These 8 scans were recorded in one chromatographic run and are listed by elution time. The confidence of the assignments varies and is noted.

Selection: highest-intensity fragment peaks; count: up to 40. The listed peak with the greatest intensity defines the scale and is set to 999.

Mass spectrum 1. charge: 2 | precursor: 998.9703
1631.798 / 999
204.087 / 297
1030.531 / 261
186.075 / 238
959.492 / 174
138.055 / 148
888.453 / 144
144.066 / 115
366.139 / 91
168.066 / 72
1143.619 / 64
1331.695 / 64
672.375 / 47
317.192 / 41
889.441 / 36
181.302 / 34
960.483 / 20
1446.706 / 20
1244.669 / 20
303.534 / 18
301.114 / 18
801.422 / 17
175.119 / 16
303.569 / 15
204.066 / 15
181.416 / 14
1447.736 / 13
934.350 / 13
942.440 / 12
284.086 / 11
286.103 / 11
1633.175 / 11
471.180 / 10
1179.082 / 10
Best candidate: GQDSTIAASEQQVAAR, carrying O-linked sugar of composition HexNAc1Hex1 (+365.132 Da) at an undetermined site
ID confidence: fairly confident, 90%
Next best: none
Assigned peaks:
* 138.055 = ox HexNAc fragment
* 144.066 = ox HexNAc fragment
* 168.066 = ox HexNAc-2H2O
* 175.119 = y1
* 186.075 = ox HexNAc-H2O
* 204.087 = ox HexNAc
* 284.086 = b3-NH3
* 301.114 = b3
* 317.192 = y3
* 366.139 = ox HexHexNAc
* 471.180 = b5-H2O
* 672.375 = y6
* 801.422 = y7
* 888.453 = y8
* 959.492 = y9
* 1030.531 = y10
* 1143.619 = y11
* 1244.669 = y12
* 1331.695 = y13
* 1446.706 = y14
* 1631.798 = Y0

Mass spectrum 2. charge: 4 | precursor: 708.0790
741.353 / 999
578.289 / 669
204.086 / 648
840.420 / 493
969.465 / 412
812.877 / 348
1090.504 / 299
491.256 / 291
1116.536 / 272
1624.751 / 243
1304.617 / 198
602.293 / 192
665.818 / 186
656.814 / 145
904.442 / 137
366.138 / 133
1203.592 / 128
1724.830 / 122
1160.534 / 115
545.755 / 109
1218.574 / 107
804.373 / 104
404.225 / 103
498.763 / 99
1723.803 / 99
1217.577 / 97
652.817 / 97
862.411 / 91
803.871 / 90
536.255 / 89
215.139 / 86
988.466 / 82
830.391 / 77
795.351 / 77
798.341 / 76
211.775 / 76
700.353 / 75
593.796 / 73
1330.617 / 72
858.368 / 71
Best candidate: no confident match

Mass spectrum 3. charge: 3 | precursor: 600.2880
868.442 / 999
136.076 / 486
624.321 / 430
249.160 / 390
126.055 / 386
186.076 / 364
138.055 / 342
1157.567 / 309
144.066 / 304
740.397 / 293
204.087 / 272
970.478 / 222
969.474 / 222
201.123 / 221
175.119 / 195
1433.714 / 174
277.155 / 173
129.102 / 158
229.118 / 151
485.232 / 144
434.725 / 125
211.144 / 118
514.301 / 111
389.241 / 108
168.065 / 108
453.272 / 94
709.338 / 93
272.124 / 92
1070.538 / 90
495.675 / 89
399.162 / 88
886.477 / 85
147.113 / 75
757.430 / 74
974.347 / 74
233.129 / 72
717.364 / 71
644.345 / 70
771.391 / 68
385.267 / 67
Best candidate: YLSTTPFPSQHR with O-linked sugar of composition HexNAc1Hex1 (+365.132 Da); the site is not settled
ID confidence: fairly confident, 90%
Next best: none
Assigned peaks:
* 136.076 = immonium Y
* 138.055 = ox HexNAc fragment
* 144.066 = ox HexNAc fragment
* 168.065 = ox HexNAc-2H2O
* 175.119 = y1
* 186.076 = ox HexNAc-H2O
* 201.123 = int. LS
* 204.087 = ox HexNAc
* 249.160 = a2
* 277.155 = b2
* 434.725 = y7^2
* 624.321 = y5
* 717.364 = Y0^2
* 771.391 = y6
* 868.442 = y7
* 1070.538 = y9
* 1157.567 = y10
* 1433.714 = Y0

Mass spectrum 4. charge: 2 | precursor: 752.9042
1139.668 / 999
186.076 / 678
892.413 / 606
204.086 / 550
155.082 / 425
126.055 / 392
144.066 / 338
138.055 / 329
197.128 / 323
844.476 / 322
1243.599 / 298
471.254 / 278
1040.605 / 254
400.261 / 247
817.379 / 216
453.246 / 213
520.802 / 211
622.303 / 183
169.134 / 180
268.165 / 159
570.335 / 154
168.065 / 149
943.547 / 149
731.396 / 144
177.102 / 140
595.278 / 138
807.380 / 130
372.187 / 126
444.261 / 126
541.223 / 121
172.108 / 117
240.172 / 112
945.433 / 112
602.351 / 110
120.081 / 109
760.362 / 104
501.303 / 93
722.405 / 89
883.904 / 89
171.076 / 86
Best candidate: VPVLETTPVGK + O-linked sugar of composition HexNAc1Hex1 (+365.132 Da) (site open)
ID confidence: fairly confident, 90%
Next best: none
Assigned peaks:
* 138.055 = ox HexNAc fragment
* 144.066 = ox HexNAc fragment
* 168.065 = ox HexNAc-2H2O
* 169.134 = a2
* 186.076 = ox HexNAc-H2O
* 197.128 = b2
* 204.086 = ox HexNAc
* 400.261 = y4
* 501.303 = y5
* 520.802 = y10^2
* 570.335 = Y0^2
* 602.351 = y6
* 722.405 = b7-H2O
* 731.396 = y7
* 844.476 = y8
* 943.547 = y9
* 1040.605 = y10
* 1139.668 = Y0

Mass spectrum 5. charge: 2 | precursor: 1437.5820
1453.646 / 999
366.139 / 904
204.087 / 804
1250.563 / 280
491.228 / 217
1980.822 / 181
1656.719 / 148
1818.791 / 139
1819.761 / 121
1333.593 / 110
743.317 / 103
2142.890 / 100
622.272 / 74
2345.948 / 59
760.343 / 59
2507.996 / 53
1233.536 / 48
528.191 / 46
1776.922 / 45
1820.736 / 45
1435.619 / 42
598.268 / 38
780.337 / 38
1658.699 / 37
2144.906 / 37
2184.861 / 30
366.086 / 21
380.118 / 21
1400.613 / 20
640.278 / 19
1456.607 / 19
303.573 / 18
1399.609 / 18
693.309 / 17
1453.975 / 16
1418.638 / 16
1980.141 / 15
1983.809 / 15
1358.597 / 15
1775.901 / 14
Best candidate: LGN(+1622.58)WSAMPSC(+57.02)K with an M+1 precursor
ID confidence: fairly confident, 90%
Next best: none
Elemental formula: C115H185N19O61S2 | Monoisotopic mass: 2872.1400 Da | Bond coverage: 4 of 10 | Source protein: Beta-2-glycoprotein 1 (APOH, P02749) | Location: 251-261
Assigned peaks:
* 204.087 = ox HexNAc
* 366.139 = ox HexHexNAc
* 491.228 = y4
* 528.191 = ox Hex2HexNAc
* 622.272 = y5
* 693.309 = y6
* 743.317 = b7-NH3
* 760.343 = b7
* 780.337 = y7
* 1250.563 = Y0
* 1453.646 = Y1
* 1656.719 = Y2
* 1818.791 = Y3
* 1980.822 = Y4
* 2142.890 = Y5

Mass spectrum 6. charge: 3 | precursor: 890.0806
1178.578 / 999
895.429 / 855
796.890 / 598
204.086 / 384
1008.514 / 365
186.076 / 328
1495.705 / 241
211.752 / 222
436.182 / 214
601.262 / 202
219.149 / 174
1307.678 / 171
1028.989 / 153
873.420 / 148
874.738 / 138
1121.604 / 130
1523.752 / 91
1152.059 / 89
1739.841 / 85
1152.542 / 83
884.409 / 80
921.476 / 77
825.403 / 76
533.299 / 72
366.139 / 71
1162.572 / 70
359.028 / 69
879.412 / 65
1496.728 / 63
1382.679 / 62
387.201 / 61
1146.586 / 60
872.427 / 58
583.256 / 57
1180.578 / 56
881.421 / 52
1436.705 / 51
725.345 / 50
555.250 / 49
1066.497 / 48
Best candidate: FVSETDTSEWISSTTVEEKK plus O-linked sugar of composition HexNAc1Hex1 (+365.132 Da), site not determined
ID confidence: fairly confident, 90%
Next best: none
Assigned peaks:
* 186.076 = ox HexNAc-H2O
* 204.086 = ox HexNAc
* 219.149 = a2
* 366.139 = ox HexHexNAc
* 387.201 = int. WIS
* 533.299 = y4
* 921.476 = y8
* 1008.514 = y9
* 1028.989 = y18^2
* 1121.604 = y10
* 1152.059 = Y0^2
* 1307.678 = y11
* 1436.705 = y12
* 1523.752 = y13
* 1739.841 = y15

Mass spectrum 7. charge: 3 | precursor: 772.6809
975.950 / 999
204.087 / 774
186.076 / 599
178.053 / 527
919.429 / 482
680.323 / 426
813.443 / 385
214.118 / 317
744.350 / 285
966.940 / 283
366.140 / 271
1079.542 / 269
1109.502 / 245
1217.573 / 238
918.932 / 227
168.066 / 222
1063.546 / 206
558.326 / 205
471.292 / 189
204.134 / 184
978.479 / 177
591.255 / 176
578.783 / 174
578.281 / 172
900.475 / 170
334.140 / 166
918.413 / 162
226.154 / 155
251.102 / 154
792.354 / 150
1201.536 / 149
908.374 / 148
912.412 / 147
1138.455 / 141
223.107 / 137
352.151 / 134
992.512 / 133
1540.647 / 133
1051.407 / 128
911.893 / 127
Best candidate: KPWDMDDYSPSASGPLGK with O-linked sugar of composition HexNAc1Hex1 (+365.132 Da) (unlocalised)
ID confidence: fairly confident, 90%
Next best: none
Assigned peaks:
* 168.066 = ox HexNAc-2H2O
* 186.076 = ox HexNAc-H2O
* 204.087 = ox HexNAc
* 204.134 = y2
* 223.107 = int. YS-CO
* 226.154 = b2
* 251.102 = int. YS
* 366.140 = ox HexHexNAc
* 471.292 = y5
* 558.326 = y6
* 813.443 = y9
* 900.475 = y10
* 911.893 = y17^2
* 975.950 = Y0^2
* 1051.407 = b8
* 1063.546 = y11
* 1138.455 = b9

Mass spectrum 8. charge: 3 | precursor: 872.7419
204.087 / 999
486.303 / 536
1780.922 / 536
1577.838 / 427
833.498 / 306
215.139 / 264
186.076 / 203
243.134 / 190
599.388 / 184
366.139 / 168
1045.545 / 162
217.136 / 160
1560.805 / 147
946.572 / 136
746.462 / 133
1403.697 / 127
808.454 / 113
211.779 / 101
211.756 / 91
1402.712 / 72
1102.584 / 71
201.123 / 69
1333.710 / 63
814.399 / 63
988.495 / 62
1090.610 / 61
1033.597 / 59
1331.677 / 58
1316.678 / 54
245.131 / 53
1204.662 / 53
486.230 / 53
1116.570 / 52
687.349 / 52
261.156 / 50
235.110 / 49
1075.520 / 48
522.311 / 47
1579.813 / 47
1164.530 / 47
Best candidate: MIENGSLSFLPTLR with an N-glycan of about 1038 Da, composition not settled
ID confidence: fairly confident, 90%
Next best: none
Assigned peaks:
* 186.076 = ox HexNAc-H2O
* 201.123 = int. SL
* 204.087 = ox HexNAc
* 215.139 = int. TL
* 217.136 = a2
* 243.134 = int. IE
* 245.131 = b2
* 366.139 = ox HexHexNAc
* 486.303 = y4
* 599.388 = y5
* 746.462 = y6
* 833.498 = y7
* 946.572 = y8
* 1033.597 = y9
* 1075.520 = b10-NH3
* 1090.610 = y10
* 1204.662 = y11
* 1316.678 = y12-NH3
* 1333.710 = y12
* 1403.697 = b13
* 1577.838 = Y0
* 1780.922 = Y1

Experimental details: The sample originates from Homo sapiens. Sample details: material: aortic valve leaflet; extract: 4 M guanidine hydrochloride extract (core matrisome), deglycosylated. Proteolysis was carried out with trypsin. The instrument was Q Exactive HF, and the fragmentation method was HCD.